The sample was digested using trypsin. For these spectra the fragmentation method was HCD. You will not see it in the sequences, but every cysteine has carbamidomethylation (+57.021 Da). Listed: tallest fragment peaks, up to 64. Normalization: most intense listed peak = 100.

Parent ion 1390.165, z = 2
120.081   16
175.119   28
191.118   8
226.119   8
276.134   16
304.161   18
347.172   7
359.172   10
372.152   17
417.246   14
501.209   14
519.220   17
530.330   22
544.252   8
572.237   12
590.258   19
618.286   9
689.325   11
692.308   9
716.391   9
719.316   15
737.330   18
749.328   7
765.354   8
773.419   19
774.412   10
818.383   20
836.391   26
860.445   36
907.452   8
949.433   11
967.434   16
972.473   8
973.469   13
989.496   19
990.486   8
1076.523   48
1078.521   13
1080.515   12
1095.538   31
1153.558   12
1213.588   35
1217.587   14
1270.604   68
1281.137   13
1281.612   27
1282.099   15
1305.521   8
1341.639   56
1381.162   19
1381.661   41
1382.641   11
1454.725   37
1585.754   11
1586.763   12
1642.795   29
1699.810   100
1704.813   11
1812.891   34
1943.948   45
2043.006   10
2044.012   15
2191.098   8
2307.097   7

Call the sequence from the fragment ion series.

The 2+ precursor ion, m/z 1390.165, has neutral mass 2778.315 Da.

y series read C-terminus first; origin at water plus a proton (19.018):
y1 175.119: +156.101 = R
y2 304.161: +129.042 = E
y3 417.246: +113.085 = L/I
y4 530.330: +113.084 = L/I
y(n) 716.391: +186.061 = a gap (could be W, or A + D, or E + G, in either order)
y(n) 773.419: +57.028 = G
y(n) 860.445: +87.026 = S
y(n) 989.496: +129.051 = E
y(n) 1076.523: +87.027 = S
y(n) 1213.588: +137.065 = H
y(n) 1270.604: +57.016 = G
y(n) 1341.639: +71.035 = A
y(n) 1454.725: +113.086 = L/I
y(n) 1585.754: +131.029 = M
y(n) 1642.795: +57.041 = G
y(n) 1699.810: +57.015 = G
y(n) 1812.891: +113.081 = L/I
y(n) 1943.948: +131.057 = M
y(n) 2043.006: +99.058 = V
Difference between MH+ and the last y ion: 736.32 = unidentified residues

b ions in order from the N-terminus, measured from a proton (1.007):
b(n) 276.134: +275.127 = a gap (could be F + Q, or K + M(+15.99), in either order)
b(n) 347.172: +71.038 = A
b(n) 590.258: +243.086 = a gap (could be D + Q, or E + N, or G + W, in either order)
b(n) 737.330: +147.072 = F
b(n) 836.391: +99.061 = V
b(n) 967.434: +131.043 = M
b(n) 1080.515: +113.081 = L/I

Result: [275.127 Da]A[243.086 Da]FVMLGGMLAGHSESG[186.061 Da]LLER, incomplete where a mass is shown. Mass does not tell L from I, so L stands for either.

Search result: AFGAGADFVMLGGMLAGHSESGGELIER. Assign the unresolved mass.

275.127 Da is AFG, whose residues add up to 275.127.
243.086 Da is GAD, whose residues add up to 243.086.
186.061 Da is GE, whose residues add up to 186.064.
Calculated mass 2778.311 Da; observed 2778.315 Da.

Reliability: fairly confident
Ions assigned:
  120.081 imm. F
  175.119 y1
  191.118 a2
  276.134 b3
  304.161 y2
  347.172 b4
  359.172 int(MLGG)
  417.246 y3
  530.330 y4
  590.258 b7
  716.391 y6
  719.316 b8-H2O
  737.330 b8
  773.419 y7
  818.383 b9-H2O
  836.391 b9
  860.445 y8
  949.433 b10-H2O
  967.434 b10
  972.473 y19++
  989.496 y9
  1076.523 y10
  1080.515 b11
  1095.538 y21++
  1213.588 y11
  1270.604 y12
  1341.639 y13
  1381.162 parent-H2O++
  1381.661 parent-NH3++
  1454.725 y14
  1585.754 y15
  1586.763 y15 isotope
  1642.795 y16
  1699.810 y17
  1812.891 y18
  1943.948 y19
  2043.006 y20
  2044.012 y20 isotope